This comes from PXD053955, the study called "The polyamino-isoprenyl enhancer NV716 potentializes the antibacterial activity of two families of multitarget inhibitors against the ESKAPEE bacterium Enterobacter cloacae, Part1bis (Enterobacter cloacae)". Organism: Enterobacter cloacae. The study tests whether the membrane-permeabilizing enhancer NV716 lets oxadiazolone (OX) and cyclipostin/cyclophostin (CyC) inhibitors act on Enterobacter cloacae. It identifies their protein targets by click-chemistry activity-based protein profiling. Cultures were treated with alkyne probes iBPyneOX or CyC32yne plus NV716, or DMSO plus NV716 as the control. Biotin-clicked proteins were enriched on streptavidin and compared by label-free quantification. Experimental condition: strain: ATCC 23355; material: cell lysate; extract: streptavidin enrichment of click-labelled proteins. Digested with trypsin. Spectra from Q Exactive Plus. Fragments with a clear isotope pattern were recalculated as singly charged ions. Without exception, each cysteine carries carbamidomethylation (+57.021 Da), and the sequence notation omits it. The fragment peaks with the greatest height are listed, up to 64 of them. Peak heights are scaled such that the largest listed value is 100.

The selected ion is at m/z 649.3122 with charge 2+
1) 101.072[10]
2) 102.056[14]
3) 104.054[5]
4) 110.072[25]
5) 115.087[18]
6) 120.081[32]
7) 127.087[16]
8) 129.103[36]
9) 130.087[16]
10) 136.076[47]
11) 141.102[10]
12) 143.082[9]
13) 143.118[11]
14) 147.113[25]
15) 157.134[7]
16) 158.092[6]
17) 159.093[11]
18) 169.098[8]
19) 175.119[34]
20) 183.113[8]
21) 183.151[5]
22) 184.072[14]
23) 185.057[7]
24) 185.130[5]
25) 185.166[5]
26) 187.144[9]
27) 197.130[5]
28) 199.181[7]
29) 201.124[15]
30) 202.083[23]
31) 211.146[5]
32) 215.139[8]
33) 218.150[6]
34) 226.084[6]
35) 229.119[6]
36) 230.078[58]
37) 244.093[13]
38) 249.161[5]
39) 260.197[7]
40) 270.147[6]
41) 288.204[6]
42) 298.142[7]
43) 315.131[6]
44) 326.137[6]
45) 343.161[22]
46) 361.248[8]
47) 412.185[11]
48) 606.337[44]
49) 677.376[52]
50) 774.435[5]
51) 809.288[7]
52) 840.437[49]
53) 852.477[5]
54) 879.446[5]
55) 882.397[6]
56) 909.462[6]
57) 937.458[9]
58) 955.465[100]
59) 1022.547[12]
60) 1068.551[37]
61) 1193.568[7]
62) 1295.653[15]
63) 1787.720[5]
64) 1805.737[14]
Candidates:
* NDLS(+27.99)YAGNFLR [0.90]
PTMs: formylation on S4
Mass error: -0.0 ppm
Bonds covered: 7 of 10
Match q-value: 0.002
Neutral mass: 1296.610 Da
Peak identities:
imm. F 120.081
imm. Y 136.076
y(1)-NH3+ 158.092
y(1)+ 175.119
internal-DL-CO 201.124
a(2)+ 202.083
internal-DL 229.119
b(2)+ 230.078
y(2)+ 288.204
b(3)-NH3+ 326.137
b(3)+ 343.161
y(5)+ 606.337
y(6)+ 677.376
y(7)+ 840.437
y(8)-H2O+ 937.458
y(8)+ 955.465
y(9)+ 1068.551